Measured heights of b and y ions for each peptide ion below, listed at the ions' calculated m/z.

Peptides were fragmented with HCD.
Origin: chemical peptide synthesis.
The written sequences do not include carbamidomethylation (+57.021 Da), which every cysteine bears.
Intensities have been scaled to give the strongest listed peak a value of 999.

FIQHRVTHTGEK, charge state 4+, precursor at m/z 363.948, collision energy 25
#1 147.1128 = 178 <y1>
#2 217.6159 = 108 <y4++>
#3 333.1768 = 153 <y3>
#4 340.5226 = 99 <b8+++>
#5 355.5247 = 171 <y9+++>
#6 386.2034 = 157 <y7++>
#7 398.2109 = 457 <y10+++>
#8 434.2245 = 199 <y4>
#9 435.9056 = 999 <y11+++>
#10 532.7834 = 403 <y9++>
#11 596.8127 = 206 <y10++>

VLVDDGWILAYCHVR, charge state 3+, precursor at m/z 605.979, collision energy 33
#1 175.1190 = 106 <y1>
#2 213.1598 = 654 <b2>
#3 274.1874 = 76 <y2>
#4 286.1421 = 7 <y4++>
#5 312.2282 = 25 <b3>
#6 367.6738 = 28 <y5++>
#7 403.1923 = 55 <y6++>
#8 411.2463 = 96 <y3>
#9 427.2551 = 13 <b4>
#10 459.7343 = 74 <y7++>
#11 516.2764 = 80 <y8++>
#12 571.2769 = 272 <y4>
#13 599.3035 = 5 <b6>
#14 609.3160 = 33 <y9++>
#15 637.8268 = 120 <y10++>
#16 695.3403 = 72 <y11++>
#17 734.3403 = 501 <y5>
#18 752.8537 = 150 <y12++>
#19 785.3828 = 34 <b7>
#20 802.3879 = 224 <y13++>
#21 805.3774 = 808 <y6>
#22 858.9299 = 44 <y14++>
#23 898.4669 = 17 <b8>
#24 918.4614 = 999 <y7>
#25 1011.5510 = 8 <b9>
#26 1031.5455 = 518 <y8>
#27 1217.6248 = 50 <y9>
#28 1274.6462 = 38 <y10>
#29 1389.6732 = 20 <y11>
#30 1504.7002 = 29 <y12>

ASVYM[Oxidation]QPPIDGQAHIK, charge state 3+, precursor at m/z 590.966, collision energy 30
#1 147.1128 = 77 <y1>
#2 159.0764 = 161 <b2>
#3 258.1448 = 68 <b3>
#4 260.1969 = 65 <y2>
#5 327.1901 = 73 <y6++>
#6 384.7036 = 54 <y7++>
#7 397.2558 = 81 <y3>
#8 421.2082 = 40 <b4>
#9 468.2929 = 87 <y4>
#10 489.7720 = 126 <y9++>
#11 538.2984 = 999 <y10++>
#12 568.2436 = 49 <b5>
#13 596.3515 = 38 <y5>
#14 602.3276 = 16 <y11++>
#15 653.3729 = 301 <y6>
#16 675.8453 = 94 <y12++>
#17 696.3021 = 237 <b6>
#18 757.3770 = 181 <y13++>
#19 768.3999 = 666 <y7>
#20 793.3549 = 111 <b7>
#21 806.9113 = 17 <y14++>
#22 850.4272 = 15 <y15++>
#23 881.4839 = 126 <y8>
#24 978.5367 = 313 <y9>
#25 1075.5895 = 580 <y10>
#26 1203.6481 = 22 <y11>

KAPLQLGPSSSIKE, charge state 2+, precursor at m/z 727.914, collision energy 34
#1 148.0604 = 55 <y1>
#2 200.1394 = 192 <b2>
#3 276.1554 = 999 <y2>
#4 297.1921 = 18 <b3>
#5 354.7238 = 17 <b7++>
#6 374.1978 = 7 <y7++>
#7 389.2395 = 100 <y3>
#8 402.7085 = 13 <y8++>
#9 403.2502 = 9 <b8++>
#10 446.7662 = 13 <b9++>
#11 476.2715 = 82 <y4>
#12 490.2822 = 7 <b10++>
#13 538.3348 = 62 <b5>
#14 563.3035 = 71 <y5>
#15 579.8219 = 10 <y11++>
#16 628.3483 = 366 <y12++>
#17 650.3356 = 22 <y6>
#18 651.4188 = 124 <b6>
#19 654.3877 = 6 <b13++>
#20 663.8668 = 56 <y13++>
#21 708.4403 = 113 <b7>
#22 747.3883 = 221 <y7>
#23 804.4098 = 544 <y8>
#24 892.5251 = 29 <b9>
#25 917.4938 = 315 <y9>
#26 979.5571 = 31 <b10>
#27 1045.5524 = 149 <y10>
#28 1066.5891 = 131 <b11>
#29 1158.6365 = 88 <y11>
#30 1179.6732 = 146 <b12>
#31 1255.6892 = 193 <y12>
#32 1326.7263 = 35 <y13>

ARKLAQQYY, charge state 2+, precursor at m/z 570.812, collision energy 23
#1 182.0812 = 120 <y1>
#2 228.1455 = 45 <b2>
#3 345.1445 = 294 <y2>
#4 356.2405 = 21 <b3>
#5 398.7430 = 173 <b7++>
#6 469.3245 = 94 <b4>
#7 473.2031 = 44 <y3>
#8 480.2747 = 999 <b8++>
#9 540.3616 = 118 <b5>
#10 601.2617 = 32 <y4>
#11 668.4202 = 203 <b6>
#12 796.4788 = 344 <b7>
#13 913.4778 = 43 <y7>
#14 959.5421 = 65 <b8>

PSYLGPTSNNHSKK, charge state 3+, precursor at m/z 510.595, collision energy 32
#1 147.1128 = 208 <y1>
#2 185.0921 = 413 <b2>
#3 275.2078 = 56 <y2>
#4 348.1554 = 309 <b3>
#5 362.2398 = 93 <y3>
#6 407.7119 = 39 <y7++>
#7 458.2358 = 41 <y8++>
#8 461.2395 = 81 <b4>
#9 499.2987 = 52 <y4>
#10 506.7621 = 437 <y9++>
#11 518.2609 = 162 <b5>
#12 535.2729 = 999 <y10++>
#13 591.8149 = 382 <y11++>
#14 613.3416 = 41 <y5>
#15 615.3137 = 27 <b6>
#16 673.3466 = 349 <y12++>
#17 692.3362 = 53 <b13++>
#18 716.8626 = 511 <y13++>
#19 727.3846 = 72 <y6>
#20 814.4166 = 152 <y7>
#21 915.4643 = 85 <y8>
#22 1012.5170 = 88 <y9>
#23 1069.5385 = 182 <y10>
#24 1182.6226 = 24 <y11>

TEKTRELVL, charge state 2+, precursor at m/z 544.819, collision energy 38
#1 132.1019 = 335 <y1>
#2 231.0975 = 329 <b2>
#3 231.1703 = 207 <y2>
#4 373.1956 = 236 <b6++>
#5 479.2718 = 93 <b8++>
#6 616.3413 = 92 <b5>
#7 629.3981 = 228 <y5>
#8 730.4457 = 624 <y6>
#9 745.3839 = 240 <b6>
#10 858.5407 = 999 <y7>
#11 957.5364 = 137 <b8>
#12 987.5833 = 144 <y8>

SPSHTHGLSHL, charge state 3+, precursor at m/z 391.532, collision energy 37
#1 132.1019 = 371 <y1>
#2 185.0921 = 380 <b2>
#3 269.1608 = 999 <y2>
#4 332.1823 = 170 <y6++>
#5 356.1928 = 527 <y3>
#6 382.7061 = 50 <y7++>
#7 451.2356 = 86 <y8++>
#8 469.2769 = 148 <y4>
#9 494.7516 = 118 <y9++>
#10 526.2984 = 519 <y5>
#11 663.3573 = 463 <y6>
#12 764.4050 = 414 <y7>
#13 817.3951 = 97 <b8>

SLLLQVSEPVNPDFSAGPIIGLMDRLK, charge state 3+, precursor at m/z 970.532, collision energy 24
#1 147.1128 = 33 <y1>
#2 201.1234 = 195 <b2>
#3 314.2074 = 560 <b3>
#4 427.2915 = 235 <b4>
#5 555.3501 = 178 <b5>
#6 654.4185 = 285 <b6>
#7 741.4505 = 87 <b7>
#8 759.4291 = 32 <y14++>
#9 865.4689 = 159 <y16++>
#10 870.4931 = 101 <b8>
#11 922.4904 = 111 <y17++>
#12 972.0246 = 39 <y18++>
#13 1020.5510 = 886 <y19++>
#14 1085.0723 = 193 <y20++>
#15 1128.5883 = 999 <y21++>
#16 1178.1224 = 656 <y22++>
#17 1242.1517 = 330 <y23++>
#18 1298.6938 = 125 <y24++>

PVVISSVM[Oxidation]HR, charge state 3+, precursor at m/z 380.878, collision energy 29
#1 175.1190 = 490 <y1>
#2 197.1284 = 574 <b2>
#3 279.6445 = 107 <y4++>
#4 296.1969 = 313 <b3>
#5 312.1779 = 393 <y2>
#6 323.1605 = 122 <y5++>
#7 366.6765 = 131 <y6++>
#8 423.2185 = 340 <y7++>
#9 459.2133 = 565 <y3>
#10 472.7527 = 327 <y8++>
#11 522.2869 = 319 <y9++>
#12 558.2817 = 152 <y4>
#13 645.3137 = 243 <y5>
#14 732.3458 = 999 <y6>
#15 845.4298 = 292 <y7>